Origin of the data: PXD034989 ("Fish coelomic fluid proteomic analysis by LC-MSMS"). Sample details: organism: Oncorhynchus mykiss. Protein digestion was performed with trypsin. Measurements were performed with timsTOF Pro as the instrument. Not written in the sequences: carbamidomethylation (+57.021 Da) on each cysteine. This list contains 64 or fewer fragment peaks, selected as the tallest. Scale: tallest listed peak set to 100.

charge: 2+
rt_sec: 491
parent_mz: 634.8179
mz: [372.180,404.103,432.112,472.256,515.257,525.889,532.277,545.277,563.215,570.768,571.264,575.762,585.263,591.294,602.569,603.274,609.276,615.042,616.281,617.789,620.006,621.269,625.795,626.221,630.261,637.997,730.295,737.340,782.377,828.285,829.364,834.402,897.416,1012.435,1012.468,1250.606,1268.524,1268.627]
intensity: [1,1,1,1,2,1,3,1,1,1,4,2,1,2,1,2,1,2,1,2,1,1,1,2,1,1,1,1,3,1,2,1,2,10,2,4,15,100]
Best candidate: KKDDSYPPYR
Probability: 90%
Lower-ranked matches: -
Molecular formula: C57H85N15O18; Calculated mass: 1267.6197 Da; Share of listed intensity explained: 65%; Cleavages seen: 6 of 9; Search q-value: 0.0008
Annotated peaks:
782.377,y6
897.416,y7
1012.435,y8
570.768,y9(2+)
737.340,b6
834.402,b7
515.257,y4-NH3
1268.627,parent